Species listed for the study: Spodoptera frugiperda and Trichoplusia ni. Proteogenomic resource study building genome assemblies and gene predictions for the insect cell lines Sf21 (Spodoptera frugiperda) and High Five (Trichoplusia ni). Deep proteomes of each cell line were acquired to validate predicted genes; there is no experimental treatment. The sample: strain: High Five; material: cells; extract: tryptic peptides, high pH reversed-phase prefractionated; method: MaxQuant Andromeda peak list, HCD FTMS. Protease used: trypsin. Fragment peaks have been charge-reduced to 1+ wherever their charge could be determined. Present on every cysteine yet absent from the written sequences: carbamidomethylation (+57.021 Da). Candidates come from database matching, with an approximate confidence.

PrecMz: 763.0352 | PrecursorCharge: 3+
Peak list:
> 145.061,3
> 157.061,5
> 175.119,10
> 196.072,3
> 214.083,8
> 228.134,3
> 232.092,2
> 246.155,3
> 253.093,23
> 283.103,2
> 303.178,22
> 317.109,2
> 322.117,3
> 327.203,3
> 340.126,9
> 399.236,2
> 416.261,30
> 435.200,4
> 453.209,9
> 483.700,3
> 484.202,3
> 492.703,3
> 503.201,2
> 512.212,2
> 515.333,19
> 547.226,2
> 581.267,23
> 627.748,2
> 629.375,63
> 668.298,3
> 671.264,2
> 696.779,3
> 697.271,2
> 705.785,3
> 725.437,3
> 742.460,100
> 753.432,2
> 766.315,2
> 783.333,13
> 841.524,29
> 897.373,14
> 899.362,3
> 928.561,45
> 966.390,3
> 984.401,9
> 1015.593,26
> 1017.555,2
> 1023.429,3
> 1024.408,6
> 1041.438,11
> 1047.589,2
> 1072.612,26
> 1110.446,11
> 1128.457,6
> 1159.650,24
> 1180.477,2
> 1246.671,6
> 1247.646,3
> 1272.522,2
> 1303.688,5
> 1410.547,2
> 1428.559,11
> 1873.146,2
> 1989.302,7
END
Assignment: DHSLQSDNSGSSGSSVLNVLGAR
Estimated confidence: confident, 99%
Modifications: none
Elemental formula: C91H151N31O38
Precursor error: +0.1 ppm
Intensity explained: 92%
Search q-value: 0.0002
Residues the ladder does not order: D1-H2
Ion assignments: {"int. SG": 145.06, "y1": 175.12, "int. SGS-H2O": 214.08, "int. LN": 228.13, "int. SGS": 232.09, "y2": 246.16, "b2": 253.09, "y3": 303.18, "int. SDN": 317.11, "b3-H2O": 322.12, "int. VLN": 327.20, "b3": 340.13, "y4-NH3": 399.24, "y4": 416.26, "b4-H2O": 435.20, "b4": 453.21, "b9-H2O^2": 483.70, "b9^2": 492.70, "b10-H2O^2": 512.21, "y5": 515.33, "b5": 581.27, "b13-H2O^2": 627.75, "y6": 629.38, "b6": 668.30, "b14-H2O^2": 671.26, "y7-NH3": 725.44, "y7": 742.46, "b7": 783.33, "y8": 841.52, "b8": 897.37, "y9": 928.56, "b9-H2O": 966.39, "b9": 984.40, "y10": 1015.59, "b10-H2O": 1023.43, "b10-NH3": 1024.41, "b10": 1041.44, "y11": 1072.61, "b11-H2O": 1110.45, "b11": 1128.46, "y12": 1159.65, "y13": 1246.67, "b13": 1272.52, "y14": 1303.69, "b15-H2O": 1428.56}